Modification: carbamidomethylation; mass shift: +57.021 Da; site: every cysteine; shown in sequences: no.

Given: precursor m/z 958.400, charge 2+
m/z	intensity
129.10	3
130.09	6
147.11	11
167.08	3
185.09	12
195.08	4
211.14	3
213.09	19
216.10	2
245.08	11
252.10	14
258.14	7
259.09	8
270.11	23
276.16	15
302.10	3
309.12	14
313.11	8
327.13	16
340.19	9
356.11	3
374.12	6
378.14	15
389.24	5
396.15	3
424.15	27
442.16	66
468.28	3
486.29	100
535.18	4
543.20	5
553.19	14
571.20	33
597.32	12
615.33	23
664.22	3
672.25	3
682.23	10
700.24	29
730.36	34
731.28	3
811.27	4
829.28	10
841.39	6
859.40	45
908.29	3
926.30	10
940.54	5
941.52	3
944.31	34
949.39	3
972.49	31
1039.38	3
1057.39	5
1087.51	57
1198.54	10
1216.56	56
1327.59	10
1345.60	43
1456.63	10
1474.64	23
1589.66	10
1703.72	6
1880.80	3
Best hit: [Delta:H(2)C(2)]-EGGGDEEEDLEDEPLEK
ID confidence: highly likely, 85%
Could also be: none of these, less likely, 15%
Modified residues: an acetaldehyde adduct on the N-terminus; Monoisotopic mass: 1914.7854 Da; Intensity explained: 94%; Measured neutral mass: 1914.785 Da; Residues whose order the peaks leave open: E1-G2
Peak identities: 129.10 y1-H2O; 130.09 y1-NH3; 147.11 y1; 185.09 a2; 195.08 b2-H2O; 211.14 int. PL; 213.09 b2; 245.08 int. DE; 252.10 b3-H2O; 258.14 y2-H2O; 259.09 int. EE; 270.11 b3; 276.16 y2; 302.10 int. GDE; 309.12 b4-H2O; 327.13 b4; 340.19 int. EPL; 356.11 int. DEE-H2O; 374.12 int. DEE; 389.24 y3; 424.15 b5-H2O; 442.16 b5; 468.28 y4-H2O; 486.29 y4; 543.20 a6; 553.19 b6-H2O; 571.20 b6; 597.32 y5-H2O; 615.33 y5; 672.25 a7; 682.23 b7-H2O; 700.24 b7; 730.36 y6; 811.27 b8-H2O; 829.28 b8; 841.39 y7-H2O; 859.40 y7; 926.30 b9-H2O; 944.31 b9; 949.39 precursor-H2O++; 972.49 y8; 1039.38 b10-H2O; 1057.39 b10; 1087.51 y9; 1198.54 y10-H2O; 1216.56 y10; 1327.59 y11-H2O; 1345.60 y11; 1456.63 y12-H2O; 1474.64 y12; 1589.66 y13; 1703.72 y15

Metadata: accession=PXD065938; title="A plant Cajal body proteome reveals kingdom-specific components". Sample organism: Nicotiana benthamiana. Recorded for this sample: material: leaf nuclear fractions and isolated Cajal bodies; extract: fluorescence-activated sorted nuclei and particles, crosslink reversed; method: label-free, Orbitrap Exploris 480, top20 HCD; pooled peak list. The digest was prepared with trypsin. Charge deconvolution was applied to those fragments whose charge was readable.